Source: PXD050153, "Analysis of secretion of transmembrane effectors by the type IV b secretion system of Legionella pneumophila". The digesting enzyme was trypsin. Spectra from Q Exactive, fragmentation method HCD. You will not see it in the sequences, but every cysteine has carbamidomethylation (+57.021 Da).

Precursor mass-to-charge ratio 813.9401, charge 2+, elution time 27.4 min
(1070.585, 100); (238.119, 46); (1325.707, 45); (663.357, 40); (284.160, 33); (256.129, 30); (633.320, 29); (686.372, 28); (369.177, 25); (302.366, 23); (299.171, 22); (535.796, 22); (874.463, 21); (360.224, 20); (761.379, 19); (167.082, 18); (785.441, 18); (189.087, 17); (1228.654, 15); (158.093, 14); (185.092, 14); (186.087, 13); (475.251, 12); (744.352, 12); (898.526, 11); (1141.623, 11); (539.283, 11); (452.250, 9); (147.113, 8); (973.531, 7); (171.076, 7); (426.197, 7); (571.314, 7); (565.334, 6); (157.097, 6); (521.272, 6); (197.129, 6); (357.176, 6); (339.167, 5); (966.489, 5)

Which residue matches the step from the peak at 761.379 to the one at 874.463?
The two peaks differ by 113.084; this matches leucine or isoleucine (L/I), residue mass 113.084.

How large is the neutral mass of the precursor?
1625.866 Da, which is the difference m/z − 1.00728 multiplied by 2.

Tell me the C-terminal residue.
Lysine, K.

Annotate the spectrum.
147.113 -> y1, 360.224 -> y4, 475.251 -> y5, 633.320 -> y7, 761.379 -> y8, 874.463 -> y9, 973.531 -> y10, 1070.585 -> y11, 535.796 -> y11++, 1141.623 -> y12, 571.314 -> y12++, 1228.654 -> y13, 1325.707 -> y14, 663.357 -> y14++, 189.087 -> b2, 744.352 -> y8-NH3, 171.076 -> b2-H2O, 284.160 -> b3-H2O, 539.283 -> b6-H2O, 157.097 -> internal GV, 158.093 -> internal QG-CO, 167.082 -> internal PS-H2O, 185.092 -> internal PS, 186.087 -> internal QG, 197.129 -> internal PV, 238.119 -> internal PSA-H2O, 256.129 -> internal PSA, 299.171 -> internal IQG, 452.250 -> internal PSAPV, 565.334 -> internal PSAPVI

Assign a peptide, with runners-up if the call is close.
TSIPSAPVIQGTN(deam)GGVK
Reliability: almost certain, 99%

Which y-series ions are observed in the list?
y1, y4, y5, y7, y8, y9, y10, y11, y12, y13 and y14.